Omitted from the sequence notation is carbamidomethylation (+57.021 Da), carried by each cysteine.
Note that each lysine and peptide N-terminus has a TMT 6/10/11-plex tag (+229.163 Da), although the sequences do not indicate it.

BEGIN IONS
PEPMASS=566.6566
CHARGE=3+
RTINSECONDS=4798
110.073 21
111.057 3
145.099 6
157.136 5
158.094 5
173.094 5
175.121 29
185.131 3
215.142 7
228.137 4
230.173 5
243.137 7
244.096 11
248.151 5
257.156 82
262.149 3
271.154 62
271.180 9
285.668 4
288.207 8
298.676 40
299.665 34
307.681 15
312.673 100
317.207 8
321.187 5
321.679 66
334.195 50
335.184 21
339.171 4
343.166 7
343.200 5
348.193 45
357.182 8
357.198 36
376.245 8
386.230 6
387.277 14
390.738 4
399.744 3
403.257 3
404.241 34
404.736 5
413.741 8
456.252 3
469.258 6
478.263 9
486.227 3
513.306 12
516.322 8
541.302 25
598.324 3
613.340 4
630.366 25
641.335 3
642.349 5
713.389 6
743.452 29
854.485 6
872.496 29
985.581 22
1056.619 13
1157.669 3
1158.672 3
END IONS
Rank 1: SSHTALELNEVLR (confident, 99%)
PTMs: only the fixed ones
Calculated monoisotopic mass: 1696.9311 Da
Error: +9.9 ppm
Intensity explained: 73%
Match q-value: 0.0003
Protein: Carboxyl-terminal protease (Dhaf_4739, B8FYY2)
Precursor neutral mass: 1696.948 Da
Termini: one end was not made by the enzyme
Order not fixed by the main ion series: none
Peak identities: 110.073 is Imm-H | 145.099 is TA-CO internal | 157.136 is AL-CO internal | 158.094 is y1-NH3+ | 173.094 is TA internal | 175.121 is y1+ | 185.131 is AL internal | 215.142 is LE-CO internal | 228.137 is LN internal | 230.173 is cleaved tag | 243.137 is LE internal | 244.096 is NE internal | 262.149 is b3-H2O++ | 271.154 is b3++ | 271.180 is y2-NH3+ | 288.207 is y2+ | 312.673 is b4-H2O++ | 317.207 is b1+ | 321.679 is b4++ | 339.171 is ELN-H2O internal | 343.166 is NEV internal | 348.193 is b5-H2O++ | 357.182 is ELN internal | 357.198 is b5++ | 376.245 is a2+ | 386.230 is b2-H2O+ | 387.277 is y3+ | 404.241 is b2+ | 404.736 is b6-H2O++ | 413.741 is b6++ | 456.252 is LNEV internal | 469.258 is b7-H2O++ | 478.263 is b7++ | 486.227 is ELNE internal | 513.306 is a3+ | 516.322 is y4+ | 541.302 is b3+ | 613.340 is y5-NH3+ | 630.366 is y5+ | 642.349 is b4+ | 713.389 is b5+ | 743.452 is y6+ | 854.485 is y7-H2O+ | 872.496 is y7+ | 985.581 is y8+ | 1056.619 is y9+ | 1157.669 is y10+ | 1158.672 is y10+ isotope

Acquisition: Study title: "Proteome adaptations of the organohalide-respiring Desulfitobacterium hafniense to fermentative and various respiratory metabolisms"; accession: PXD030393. Organism of origin: Desulfitobacterium hafniense DCB-2. The sample: strain: DCB-2; material: cells; extract: OFF-Gel peptide fraction; fraction: 05. The proteins underwent trypsin digestion. For these measurements the instrument was Orbitrap Fusion Lumos and fragmentation was done by HCD.